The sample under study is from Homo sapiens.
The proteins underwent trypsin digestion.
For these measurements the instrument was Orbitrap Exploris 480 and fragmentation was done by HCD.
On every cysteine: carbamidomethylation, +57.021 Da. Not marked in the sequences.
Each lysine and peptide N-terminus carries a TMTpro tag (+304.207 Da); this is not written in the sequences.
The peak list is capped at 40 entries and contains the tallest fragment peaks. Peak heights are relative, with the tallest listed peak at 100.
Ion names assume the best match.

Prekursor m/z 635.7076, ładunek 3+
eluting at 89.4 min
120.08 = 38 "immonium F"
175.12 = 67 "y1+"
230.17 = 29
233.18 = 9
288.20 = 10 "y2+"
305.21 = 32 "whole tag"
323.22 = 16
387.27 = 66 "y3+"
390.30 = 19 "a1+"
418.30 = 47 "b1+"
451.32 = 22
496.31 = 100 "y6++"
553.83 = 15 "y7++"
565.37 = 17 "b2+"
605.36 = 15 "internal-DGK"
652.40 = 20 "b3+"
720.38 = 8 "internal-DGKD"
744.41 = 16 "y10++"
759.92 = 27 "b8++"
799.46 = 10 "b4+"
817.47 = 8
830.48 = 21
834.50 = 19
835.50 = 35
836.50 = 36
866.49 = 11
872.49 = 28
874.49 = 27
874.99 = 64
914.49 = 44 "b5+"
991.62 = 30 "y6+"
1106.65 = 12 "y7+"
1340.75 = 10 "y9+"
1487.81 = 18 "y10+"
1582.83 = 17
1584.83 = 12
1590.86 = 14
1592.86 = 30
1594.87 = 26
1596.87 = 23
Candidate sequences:
* IFSFDGKDVLR (confidence 0.99)
Modified residues: only the fixed ones
Theoretical neutral mass: 1904.1017 Da
Intensity explained: 58%
Cleavages seen: 8 of 10
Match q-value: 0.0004
Protein: Collagen alpha-1(XVIII) chain (COL18A1, P39060)
Residues the ladder does not order: G6-D8